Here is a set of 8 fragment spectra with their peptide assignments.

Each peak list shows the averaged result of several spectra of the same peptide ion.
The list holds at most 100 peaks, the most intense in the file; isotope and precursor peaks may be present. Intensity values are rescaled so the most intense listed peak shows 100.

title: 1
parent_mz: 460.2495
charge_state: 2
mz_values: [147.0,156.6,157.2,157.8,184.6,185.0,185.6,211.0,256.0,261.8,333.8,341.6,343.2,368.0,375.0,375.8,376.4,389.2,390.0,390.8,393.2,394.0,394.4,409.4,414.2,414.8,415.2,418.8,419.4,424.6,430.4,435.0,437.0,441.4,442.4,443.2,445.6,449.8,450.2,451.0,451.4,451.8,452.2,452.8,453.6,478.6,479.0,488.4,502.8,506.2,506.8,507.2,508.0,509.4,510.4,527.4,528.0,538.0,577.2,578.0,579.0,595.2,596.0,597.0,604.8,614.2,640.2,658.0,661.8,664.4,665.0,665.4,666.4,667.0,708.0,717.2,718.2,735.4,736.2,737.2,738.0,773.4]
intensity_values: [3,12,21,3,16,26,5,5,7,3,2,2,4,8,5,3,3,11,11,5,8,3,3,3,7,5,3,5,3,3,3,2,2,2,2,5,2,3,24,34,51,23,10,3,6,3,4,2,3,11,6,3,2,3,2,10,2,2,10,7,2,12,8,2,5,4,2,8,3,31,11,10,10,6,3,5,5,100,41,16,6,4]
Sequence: ALASALMDK
Conf.: 99%
Marked peaks: 735.4 y7 | 451.4 p-H2O++ | 664.4 y6 | 185.0 b2 | 157.2 a2 | 506.2 y4 | 577.2 y5 | 527.4 b6 | 393.2 y3 | 414.2 b5 | 256.0 b3 | 773.4 b8 | 343.2 b4 | 147.0 y1

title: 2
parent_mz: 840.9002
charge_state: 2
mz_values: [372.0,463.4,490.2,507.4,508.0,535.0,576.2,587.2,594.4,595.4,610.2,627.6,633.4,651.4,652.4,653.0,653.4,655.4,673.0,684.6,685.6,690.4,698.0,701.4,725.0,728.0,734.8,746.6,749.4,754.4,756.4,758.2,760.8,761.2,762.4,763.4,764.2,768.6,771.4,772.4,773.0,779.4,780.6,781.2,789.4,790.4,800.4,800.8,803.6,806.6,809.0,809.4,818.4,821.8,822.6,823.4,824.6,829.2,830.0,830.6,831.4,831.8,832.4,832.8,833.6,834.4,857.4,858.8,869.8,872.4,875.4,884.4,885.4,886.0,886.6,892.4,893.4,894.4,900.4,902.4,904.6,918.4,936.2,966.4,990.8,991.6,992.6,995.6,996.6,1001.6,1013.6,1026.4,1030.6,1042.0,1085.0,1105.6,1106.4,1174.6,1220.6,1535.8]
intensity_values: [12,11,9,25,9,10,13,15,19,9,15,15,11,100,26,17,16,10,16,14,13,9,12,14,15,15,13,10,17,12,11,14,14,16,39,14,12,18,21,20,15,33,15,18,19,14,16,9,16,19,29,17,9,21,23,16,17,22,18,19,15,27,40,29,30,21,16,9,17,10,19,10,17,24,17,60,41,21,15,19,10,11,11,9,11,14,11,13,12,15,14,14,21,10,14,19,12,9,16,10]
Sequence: IAEM[+15.9949]DNVLQGSC[+57.0215]SLK
Conf.: 99%
Marked peaks: 651.4 y6 | 892.4 y8 | 893.4 y8 isotope | 762.4 y7-NH3 | 779.4 y7 | 652.4 y6 isotope | 507.4 y4 | 771.4 b7-H2O | 1030.6 b9 | 594.4 y5 | 789.4 b7 | 1105.6 y10 | 902.4 b8 | 1220.6 y11 | 780.6 y7 isotope | 684.6 y12++ | 991.6 y9 | 763.4 y7-NH3 isotope | 576.2 b5 | 1106.4 y10 isotope | 633.4 y6-H2O | 1174.6 b11 | 595.4 y5 isotope | 690.4 b6

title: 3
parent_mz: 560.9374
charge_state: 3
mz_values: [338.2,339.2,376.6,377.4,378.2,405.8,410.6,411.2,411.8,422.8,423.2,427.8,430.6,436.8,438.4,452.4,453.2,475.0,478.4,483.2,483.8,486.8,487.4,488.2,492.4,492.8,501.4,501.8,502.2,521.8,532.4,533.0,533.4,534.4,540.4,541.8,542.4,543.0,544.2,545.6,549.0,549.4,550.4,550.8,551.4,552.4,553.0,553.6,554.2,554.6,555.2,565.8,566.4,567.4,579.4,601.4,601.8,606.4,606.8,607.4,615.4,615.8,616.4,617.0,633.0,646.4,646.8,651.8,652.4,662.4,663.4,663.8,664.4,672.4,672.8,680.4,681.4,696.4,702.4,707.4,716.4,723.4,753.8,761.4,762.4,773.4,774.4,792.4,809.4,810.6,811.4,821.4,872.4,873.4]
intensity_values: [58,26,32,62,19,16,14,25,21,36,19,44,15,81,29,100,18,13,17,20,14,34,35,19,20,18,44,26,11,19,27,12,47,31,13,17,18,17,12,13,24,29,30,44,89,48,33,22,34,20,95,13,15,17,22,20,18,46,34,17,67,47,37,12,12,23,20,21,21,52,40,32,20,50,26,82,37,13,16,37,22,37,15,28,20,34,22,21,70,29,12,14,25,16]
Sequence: GHAYSVTGVEEVNYR
Conf.: 99%
Marked peaks: 452.4 y3 | 555.2 p-H2O+++ | 551.4 y4 | 680.4 y5 | 436.8 b9++ | 809.4 y6 | 615.4 b6 or b12++ | 338.2 y2 | 672.4 b13++ | 501.4 b10++ | 681.4 y5 isotope | 773.4 b8 | 810.6 y6 isotope | 872.4 b9 | 716.4 b7 | 453.2 y3 isotope | 873.4 b9 isotope | 565.8 b11++

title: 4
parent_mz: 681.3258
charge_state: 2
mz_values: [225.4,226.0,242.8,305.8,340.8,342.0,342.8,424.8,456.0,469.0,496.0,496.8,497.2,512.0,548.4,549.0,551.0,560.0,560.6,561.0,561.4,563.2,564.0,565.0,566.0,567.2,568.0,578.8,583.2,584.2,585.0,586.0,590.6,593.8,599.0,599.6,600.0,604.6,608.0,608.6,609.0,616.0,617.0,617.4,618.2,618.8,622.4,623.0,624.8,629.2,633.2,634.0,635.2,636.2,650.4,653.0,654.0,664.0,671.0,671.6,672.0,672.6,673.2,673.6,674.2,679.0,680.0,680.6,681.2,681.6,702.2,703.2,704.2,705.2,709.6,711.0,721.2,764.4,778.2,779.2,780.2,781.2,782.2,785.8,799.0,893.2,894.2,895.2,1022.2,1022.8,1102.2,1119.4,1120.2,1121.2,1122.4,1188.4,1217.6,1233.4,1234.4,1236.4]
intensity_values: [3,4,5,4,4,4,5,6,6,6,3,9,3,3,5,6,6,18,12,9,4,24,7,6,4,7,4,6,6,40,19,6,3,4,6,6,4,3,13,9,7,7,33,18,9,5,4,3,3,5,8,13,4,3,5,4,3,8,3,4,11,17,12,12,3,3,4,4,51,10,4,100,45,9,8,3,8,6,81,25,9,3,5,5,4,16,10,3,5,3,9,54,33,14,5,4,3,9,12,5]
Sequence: KNPEDGSAPYGAR
Conf.: 99%
Marked peaks: 778.2 y8 | 1119.4 y11 | 584.2 b5 | 617.0 y12++ | 779.2 y8 isotope | 563.2 y5 | 560.0 y11++ | 893.2 y9 | 634.0 y6 | 672.0 p-H2O++ | 894.2 y9 isotope | 1233.4 y12 | 721.2 y7 | 567.2 b5-NH3 | 469.0 b4 | 782.2 b8-NH3 | 226.0 b2-NH3

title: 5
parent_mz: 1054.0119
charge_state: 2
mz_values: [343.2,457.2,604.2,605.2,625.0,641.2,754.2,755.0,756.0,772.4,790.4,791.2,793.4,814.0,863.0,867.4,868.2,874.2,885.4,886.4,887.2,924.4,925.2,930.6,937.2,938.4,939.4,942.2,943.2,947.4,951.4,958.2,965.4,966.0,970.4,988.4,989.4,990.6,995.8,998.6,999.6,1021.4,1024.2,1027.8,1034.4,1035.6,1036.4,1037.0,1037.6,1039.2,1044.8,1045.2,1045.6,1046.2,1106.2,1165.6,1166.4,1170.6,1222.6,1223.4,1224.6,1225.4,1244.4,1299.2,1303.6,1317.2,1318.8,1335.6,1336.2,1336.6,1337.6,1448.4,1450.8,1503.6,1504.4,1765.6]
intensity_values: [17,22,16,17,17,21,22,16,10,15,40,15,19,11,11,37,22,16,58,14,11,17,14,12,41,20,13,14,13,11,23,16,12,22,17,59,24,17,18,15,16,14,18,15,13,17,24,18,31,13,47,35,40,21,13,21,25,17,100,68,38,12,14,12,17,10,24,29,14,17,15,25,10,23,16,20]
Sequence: ELTEADLLGLDFWM[+15.9949]NPAR
Conf.: 99%
Marked peaks: 1222.6 y10 | 1223.4 y10 isotope | 885.4 b8 | 1044.8 p-H2O++ | 937.2 y7 | 790.4 y6 | 867.4 b8-H2O | 1037.6 b10-H2O | 1335.6 y11 | 1503.6 b13 | 754.2 b7-H2O | 457.2 y4 | 1165.6 y9 | 641.2 b6-H2O | 343.2 y3 | 924.4 b9-H2O | 1170.6 b11 | 1504.4 b13 isotope | 604.2 y5 | 772.4 b7 | 886.4 b8 isotope | 1034.4 y8-H2O

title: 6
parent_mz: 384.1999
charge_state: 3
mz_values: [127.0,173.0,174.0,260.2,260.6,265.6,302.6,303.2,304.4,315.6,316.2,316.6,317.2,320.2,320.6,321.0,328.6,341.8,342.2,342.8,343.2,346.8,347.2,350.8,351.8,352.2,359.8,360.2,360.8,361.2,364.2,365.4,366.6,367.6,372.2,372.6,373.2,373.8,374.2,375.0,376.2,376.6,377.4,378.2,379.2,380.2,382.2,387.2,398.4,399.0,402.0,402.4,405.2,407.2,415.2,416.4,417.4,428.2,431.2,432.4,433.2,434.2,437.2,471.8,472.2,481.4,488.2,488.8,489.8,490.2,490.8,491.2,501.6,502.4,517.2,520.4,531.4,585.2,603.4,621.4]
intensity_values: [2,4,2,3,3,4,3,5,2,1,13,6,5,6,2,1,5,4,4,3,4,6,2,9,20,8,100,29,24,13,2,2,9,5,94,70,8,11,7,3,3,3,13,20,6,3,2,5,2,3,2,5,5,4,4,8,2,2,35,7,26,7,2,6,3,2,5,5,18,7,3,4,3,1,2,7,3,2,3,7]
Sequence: GDFISTVQQR
Conf.: 99%
Marked peaks: 359.8 y6++ | 431.2 y3 | 433.2 b4 | 378.2 p-H2O+++ | 351.8 b7-H2O++ | 489.8 y8++ | 316.2 y5++ | 350.8 y6-H2O++ | 434.2 b4 isotope | 432.4 y3 isotope | 621.4 b6 | 520.4 b5 | 320.2 b3 | 303.2 y2 | 173.0 b2

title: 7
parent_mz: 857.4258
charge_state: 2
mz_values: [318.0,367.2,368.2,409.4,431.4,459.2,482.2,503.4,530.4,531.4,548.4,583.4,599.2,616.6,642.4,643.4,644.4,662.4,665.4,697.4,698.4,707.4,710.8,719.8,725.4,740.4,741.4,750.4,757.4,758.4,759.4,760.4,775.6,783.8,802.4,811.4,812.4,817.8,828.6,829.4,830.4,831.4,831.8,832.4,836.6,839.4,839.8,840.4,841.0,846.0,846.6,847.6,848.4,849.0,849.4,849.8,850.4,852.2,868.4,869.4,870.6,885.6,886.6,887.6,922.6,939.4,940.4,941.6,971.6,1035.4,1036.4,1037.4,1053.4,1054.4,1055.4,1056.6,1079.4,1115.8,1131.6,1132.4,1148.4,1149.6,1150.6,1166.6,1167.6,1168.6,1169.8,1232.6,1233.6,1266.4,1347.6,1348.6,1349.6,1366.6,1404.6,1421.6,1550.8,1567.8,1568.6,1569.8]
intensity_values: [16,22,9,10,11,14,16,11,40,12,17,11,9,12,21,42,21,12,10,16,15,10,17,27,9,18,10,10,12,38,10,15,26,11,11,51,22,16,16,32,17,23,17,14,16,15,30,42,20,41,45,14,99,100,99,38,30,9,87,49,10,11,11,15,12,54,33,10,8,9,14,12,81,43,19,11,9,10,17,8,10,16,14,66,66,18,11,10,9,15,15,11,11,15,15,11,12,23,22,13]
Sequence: IYATVLNAGNNTDGYK
Conf.: 99%
Marked peaks: 848.4 p-H2O++ | 868.4 y8 | 1053.4 y10 | 1166.6 y11 | 939.4 y9 | 811.4 y7 | 869.4 y8 isotope | 846.6 b8 | 1054.4 y10 isotope | 643.4 b6-H2O | 530.4 b5-H2O | 758.4 b7-NH3 | 940.4 y9 isotope | 775.6 b7 | 1567.8 b15 | 812.4 y7 isotope | 367.2 y3 | 644.4 b6-H2O isotope | 1131.6 b11 | 548.4 b5 | 697.4 y6 | 1149.6 y11-NH3 | 482.2 y4 | 1347.6 b13 | 1366.6 y13 | 1404.6 b14 | 847.6 b8 isotope | 1150.6 y11-NH3 isotope | 531.4 b5-H2O isotope | 757.4 b7-H2O | 1550.8 b15-NH3 | 885.6 b9-H2O | 583.4 y5 | 431.4 b4-H2O | 1348.6 b13 isotope | 759.4 b7-NH3 isotope | 1232.6 b12 | 1233.6 b12 isotope | 1132.4 b11 isotope

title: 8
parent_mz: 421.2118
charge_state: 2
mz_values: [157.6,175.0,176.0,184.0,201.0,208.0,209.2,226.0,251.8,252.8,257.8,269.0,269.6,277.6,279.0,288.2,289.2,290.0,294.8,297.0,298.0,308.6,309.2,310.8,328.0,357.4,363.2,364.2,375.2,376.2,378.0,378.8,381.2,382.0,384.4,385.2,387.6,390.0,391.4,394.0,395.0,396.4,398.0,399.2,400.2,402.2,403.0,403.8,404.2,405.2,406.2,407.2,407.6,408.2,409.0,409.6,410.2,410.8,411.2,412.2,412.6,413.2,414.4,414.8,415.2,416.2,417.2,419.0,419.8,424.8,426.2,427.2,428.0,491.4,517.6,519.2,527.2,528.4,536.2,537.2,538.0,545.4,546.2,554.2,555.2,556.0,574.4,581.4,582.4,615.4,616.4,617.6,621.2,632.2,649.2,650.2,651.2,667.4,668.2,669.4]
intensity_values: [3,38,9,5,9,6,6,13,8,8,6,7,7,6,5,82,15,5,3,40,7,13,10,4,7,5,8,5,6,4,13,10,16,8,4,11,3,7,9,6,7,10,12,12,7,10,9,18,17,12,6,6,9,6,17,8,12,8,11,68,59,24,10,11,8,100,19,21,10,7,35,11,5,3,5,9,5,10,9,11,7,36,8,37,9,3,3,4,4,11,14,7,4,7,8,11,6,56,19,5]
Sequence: Q[-17.0265]NAEQLR
Conf.: 99%
Organism: Danio rerio
Marked peaks: 416.2 y3 | 288.2 y2 | 412.2 p-H2O++ | 667.4 b6 | 297.0 b3 | 175.0 y1 | 554.2 b5 | 545.4 y4 | 426.2 b4 | 417.2 y3 isotope | 616.4 y5 | 226.0 b2 | 650.2 b6-NH3 | 427.2 b4 isotope | 537.2 b5-NH3 | 536.2 b5-H2O | 555.2 b5 isotope | 649.2 b6-H2O | 617.6 y5 isotope | 408.2 b4-H2O | 651.2 b6-NH3 isotope | 208.0 b2-H2O | 279.0 b3-H2O

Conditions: The sample material stems from Danio rerio. These are CID spectra. Fragment masses are of low resolution, good to about 0.5 m/z.